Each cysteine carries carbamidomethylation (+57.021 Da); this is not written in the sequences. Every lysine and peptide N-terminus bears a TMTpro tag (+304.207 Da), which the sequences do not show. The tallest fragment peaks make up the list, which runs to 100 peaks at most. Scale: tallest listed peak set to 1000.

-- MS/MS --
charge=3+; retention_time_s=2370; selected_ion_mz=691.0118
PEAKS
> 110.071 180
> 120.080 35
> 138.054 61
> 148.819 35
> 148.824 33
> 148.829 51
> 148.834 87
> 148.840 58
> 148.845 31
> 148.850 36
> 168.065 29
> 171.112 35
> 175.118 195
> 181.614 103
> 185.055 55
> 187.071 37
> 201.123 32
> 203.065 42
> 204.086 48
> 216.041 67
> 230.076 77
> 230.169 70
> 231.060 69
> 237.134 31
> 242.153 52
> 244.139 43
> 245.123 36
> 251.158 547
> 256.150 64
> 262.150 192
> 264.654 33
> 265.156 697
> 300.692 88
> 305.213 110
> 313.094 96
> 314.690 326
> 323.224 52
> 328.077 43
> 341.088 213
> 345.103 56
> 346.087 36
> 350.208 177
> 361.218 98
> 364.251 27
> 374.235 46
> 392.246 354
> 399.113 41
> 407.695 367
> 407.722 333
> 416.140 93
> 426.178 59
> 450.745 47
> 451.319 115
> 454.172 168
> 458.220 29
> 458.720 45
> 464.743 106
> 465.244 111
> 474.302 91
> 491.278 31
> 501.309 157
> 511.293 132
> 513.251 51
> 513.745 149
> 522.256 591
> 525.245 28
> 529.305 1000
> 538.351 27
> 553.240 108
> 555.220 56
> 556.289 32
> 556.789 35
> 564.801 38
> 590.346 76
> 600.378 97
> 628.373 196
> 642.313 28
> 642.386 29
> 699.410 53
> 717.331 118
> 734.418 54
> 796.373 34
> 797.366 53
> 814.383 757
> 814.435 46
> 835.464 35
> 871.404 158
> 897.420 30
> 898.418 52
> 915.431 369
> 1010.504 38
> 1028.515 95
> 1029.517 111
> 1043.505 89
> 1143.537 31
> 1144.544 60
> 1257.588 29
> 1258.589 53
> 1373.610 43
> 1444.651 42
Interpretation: SHVADNDITPY(ph)LVSR
Probability: 99%
Mods: phosphorylation on Y11
Chemical formula: C81[13C]7H141N22[15N]2O31P
Calculated mass: 2070.0108 Da
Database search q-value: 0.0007
Source protein: Serine/threonine-protein kinase PRP4 homolog (PRP4K, Q13523)
Location: 839-853
Organism: Homo sapiens
Specificity: one end was not made by the enzyme
Order taken from the database: none
Ion assignments:
110.071: imm(H)
171.112: VA internal
175.118: y1
187.071: AD internal
216.041: imm(Y(ph))
230.076: DN internal
237.134: HV internal
244.139: y2-H2O
245.123: y2-NH3
256.150: b2-H2O++
262.150: y2
265.156: b2++
305.213: tag ion
313.094: PY(ph)-CO internal
314.690: b3++
341.088: PY(ph) internal
345.103: DND internal
350.208: b4++
361.218: y3
364.251: a1
392.246: b1
407.695: y6++
407.722: b5++
416.140: ADND internal
454.172: PY(ph)L internal
458.220: y7++
464.743: b6++
465.244: b6++ M+1
474.302: y4
501.309: a2
511.293: b2-H2O
513.251: b7-H2O++
513.745: b7-NH3++
522.256: b7++
529.305: b2
553.240: PY(ph)LV internal
555.220: ITPY(ph) internal
600.378: a3
628.373: b3
699.410: b4
717.331: y5
796.373: y6-H2O
814.383: y6
814.435: b5
897.420: y7-H2O
915.431: y7
1010.504: y8-H2O
1028.515: y8
1029.517: y8 M+1
1043.505: b7
1143.537: y9
1257.588: y10

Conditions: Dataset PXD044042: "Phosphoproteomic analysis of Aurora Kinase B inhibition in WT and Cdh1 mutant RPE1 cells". Biological source: Homo sapiens. Protease: trypsin. Spectra were acquired by HCD fragmentation; the instrument was Orbitrap Eclipse.